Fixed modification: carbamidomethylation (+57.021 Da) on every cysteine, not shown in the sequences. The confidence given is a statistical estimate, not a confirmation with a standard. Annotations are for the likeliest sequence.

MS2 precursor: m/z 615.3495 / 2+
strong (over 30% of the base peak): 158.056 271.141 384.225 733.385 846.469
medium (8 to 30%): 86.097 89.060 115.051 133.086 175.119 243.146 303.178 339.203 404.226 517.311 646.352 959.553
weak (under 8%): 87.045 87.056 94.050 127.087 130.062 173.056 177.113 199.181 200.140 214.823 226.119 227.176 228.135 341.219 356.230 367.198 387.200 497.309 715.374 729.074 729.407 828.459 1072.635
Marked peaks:
175.119,y1
303.178,y3
404.226,y4
517.311,y5
646.352,y6
733.385,y7
367.198,y7 2+
846.469,y8
959.553,y9
1072.635,y10
158.056,b1
271.141,b2
384.225,b3
497.309,b4
387.200,y4-NH3
715.374,y7-H2O
828.459,y8-H2O
130.062,a1
243.146,a2
356.230,a3
199.181,LL-CO internal
227.176,LL internal
86.097,imm L/I
87.056,imm N
Call: (+43.01)-NLLLSELTGAR 90%
Modifications: carbamylation on the N-terminus; Cleavages seen: 9 of 10; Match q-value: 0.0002; Source protein: Dihydroorotase (pyrC, A0A0S4KVN3); Residues: 217-227; Organism: Candidatus Nitrospira; Neutral mass: 1228.684 Da

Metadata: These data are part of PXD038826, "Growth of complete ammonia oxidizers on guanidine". Biological source: Candidatus Nitrospira inopinata. Digest: trypsin. Instrument: Q Exactive HF, HCD.